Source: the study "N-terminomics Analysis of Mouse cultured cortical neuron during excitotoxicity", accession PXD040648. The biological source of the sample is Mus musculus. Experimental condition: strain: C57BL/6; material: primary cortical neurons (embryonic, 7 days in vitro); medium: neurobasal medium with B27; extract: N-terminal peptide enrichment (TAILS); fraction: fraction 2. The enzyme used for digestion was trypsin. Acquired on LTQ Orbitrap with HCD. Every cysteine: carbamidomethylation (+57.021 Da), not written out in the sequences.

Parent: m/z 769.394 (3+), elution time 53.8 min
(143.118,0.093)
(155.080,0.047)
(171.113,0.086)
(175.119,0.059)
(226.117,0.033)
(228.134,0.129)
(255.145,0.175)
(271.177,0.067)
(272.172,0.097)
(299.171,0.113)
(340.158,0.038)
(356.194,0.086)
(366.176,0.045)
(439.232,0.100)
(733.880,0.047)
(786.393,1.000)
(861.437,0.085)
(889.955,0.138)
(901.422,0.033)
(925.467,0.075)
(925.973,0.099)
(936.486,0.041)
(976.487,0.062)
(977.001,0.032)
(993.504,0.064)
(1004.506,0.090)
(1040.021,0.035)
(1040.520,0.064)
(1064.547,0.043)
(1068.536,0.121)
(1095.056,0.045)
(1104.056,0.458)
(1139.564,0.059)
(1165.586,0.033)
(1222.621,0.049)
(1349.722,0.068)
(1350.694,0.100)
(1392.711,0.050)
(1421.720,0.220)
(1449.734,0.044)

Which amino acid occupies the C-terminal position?
Arginine, i.e. R.

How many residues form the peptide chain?
25 amino acid residues.

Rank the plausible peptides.
1) [Dimethyl]-AAGAGTAGPASGPGVVRDPMASQPR - probable

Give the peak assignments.
786.39 y7; 1104.06 y24²⁺; 255.15 y2-NH3; 889.96 y18²⁺; 228.13 b3; 1068.54 y23²⁺; 299.17 b4; 439.23 b6-H2O; 925.97 y19²⁺+i; 272.17 y2; 143.12 a2; 1004.51 y21²⁺; 171.11 b2; 356.19 b5; 861.44 y17²⁺; 925.47 y19²⁺; 271.18 a4; 1040.52 y22²⁺+i; 976.49 b13-H2O; 175.12 y1; 1139.56 y10-NH3; 1392.71 y13-NH3; 733.88 y14²⁺; 1095.06 y24-H2O²⁺; 1449.73 y14-NH3; 1040.02 y22²⁺; 226.12 internal-QP; 901.42 y8

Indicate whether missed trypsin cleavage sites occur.
1 missed: after R17.

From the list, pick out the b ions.
b2, b3, b4 and b5.